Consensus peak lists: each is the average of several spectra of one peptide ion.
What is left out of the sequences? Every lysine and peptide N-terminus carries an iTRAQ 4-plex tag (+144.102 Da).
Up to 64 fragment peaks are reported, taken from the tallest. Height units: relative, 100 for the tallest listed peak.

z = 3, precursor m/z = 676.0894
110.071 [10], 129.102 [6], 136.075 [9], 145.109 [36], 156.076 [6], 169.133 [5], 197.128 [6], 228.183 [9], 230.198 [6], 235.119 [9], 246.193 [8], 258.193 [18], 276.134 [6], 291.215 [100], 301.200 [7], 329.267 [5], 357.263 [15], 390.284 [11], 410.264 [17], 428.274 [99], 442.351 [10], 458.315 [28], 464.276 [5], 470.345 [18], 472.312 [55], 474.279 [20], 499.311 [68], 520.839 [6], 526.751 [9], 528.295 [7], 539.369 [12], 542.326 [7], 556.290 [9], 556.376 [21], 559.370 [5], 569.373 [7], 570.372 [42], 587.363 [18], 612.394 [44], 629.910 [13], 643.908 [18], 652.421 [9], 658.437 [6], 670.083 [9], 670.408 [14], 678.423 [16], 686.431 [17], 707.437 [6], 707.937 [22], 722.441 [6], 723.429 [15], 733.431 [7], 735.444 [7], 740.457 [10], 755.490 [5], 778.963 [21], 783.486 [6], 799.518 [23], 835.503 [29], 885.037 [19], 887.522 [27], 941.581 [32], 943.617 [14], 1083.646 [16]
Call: LVISNKPVFQLAHK (0.99)
Molecular formula: C87[13C]9H160N23[15N]3O21; Calculated monoisotopic mass: 2025.2464 Da; Matched intensity: 75%; Cleavages seen: 13 of 13; Residues whose order the peaks leave open: none
Peak annotations: 291.215 -> y1; 428.274 -> y2; 499.311 -> y3; 612.394 -> y4; 740.457 -> y5; 887.522 -> y6; 1083.646 -> y8; 542.326 -> y8++; 678.423 -> y9++; 735.444 -> y10++; 778.963 -> y11++; 835.503 -> y12++; 885.037 -> y13++; 258.193 -> b1; 357.263 -> b2; 470.345 -> b3; 943.617 -> b6; 472.312 -> b6++; 520.839 -> b7++; 570.372 -> b8++; 643.908 -> b9++; 707.937 -> b10++; 410.264 -> y2-H2O; 723.429 -> y5-NH3; 539.369 -> b4-H2O; 230.198 -> a1; 329.267 -> a2; 442.351 -> a3; 670.083 -> precursor-H2O+++; 670.408 -> precursor-NH3+++; 169.133 -> internal PV-CO; 197.128 -> internal PV; 276.134 -> internal FQ; 474.279 -> internal SNK; 587.363 -> internal ISNK; 110.071 -> Imm-H; 145.109 -> whole tag

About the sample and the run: The biological material was derived from Plasmodium falciparum. Precursors were fragmented using HCD.